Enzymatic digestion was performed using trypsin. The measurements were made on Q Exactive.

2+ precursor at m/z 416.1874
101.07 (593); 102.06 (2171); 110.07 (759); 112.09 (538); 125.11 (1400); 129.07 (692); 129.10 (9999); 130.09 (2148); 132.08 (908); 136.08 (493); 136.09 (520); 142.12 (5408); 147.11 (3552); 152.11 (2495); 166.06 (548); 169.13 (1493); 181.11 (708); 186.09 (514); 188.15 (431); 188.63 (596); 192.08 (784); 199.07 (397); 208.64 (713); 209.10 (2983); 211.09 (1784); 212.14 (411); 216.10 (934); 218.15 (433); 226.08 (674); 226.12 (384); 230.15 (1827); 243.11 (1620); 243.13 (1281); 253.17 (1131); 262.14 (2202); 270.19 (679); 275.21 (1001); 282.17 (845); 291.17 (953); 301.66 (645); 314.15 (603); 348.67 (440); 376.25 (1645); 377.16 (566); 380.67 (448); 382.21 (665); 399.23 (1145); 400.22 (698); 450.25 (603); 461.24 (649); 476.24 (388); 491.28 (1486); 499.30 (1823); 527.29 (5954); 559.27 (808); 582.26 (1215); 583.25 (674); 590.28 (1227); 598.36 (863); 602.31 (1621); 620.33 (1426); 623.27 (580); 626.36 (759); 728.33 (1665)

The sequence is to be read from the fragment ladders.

The precursor appears at m/z 416.1874 with charge 2+; its neutral mass is 830.360 Da.

Starting from water plus a proton (19.018), the y series reads from the C-terminus:
y1 147.11: +128.09 = K
y2 262.14: +115.03 = D
y3 377.16: +115.02 = D
y4 476.24: +99.08 = V
y5 623.27: +147.03 = M(+15.99)
Whole peptide (MH+) minus the last y ion: 208.10 = a gap consistent with A + H

Partial sequence: [gap 208.10]M[+15.9949]VDDK.

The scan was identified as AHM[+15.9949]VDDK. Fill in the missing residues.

The gap of 208.10 is AH, calculated 208.096.
The whole peptide comes to 830.359 Da, against 830.360 measured.

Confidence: confident, 99%
Identified fragments: 129.10 y1-H2O, 147.11 y1, 209.10 b2, 262.14 y2, 130.09 y1-NH3, 559.27 y5-CH4SO, 110.07 immonium H, 181.11 a2, 623.27 y5, 377.16 y3, 380.67 y6++, 348.67 y6-CH4SO++, 476.24 y4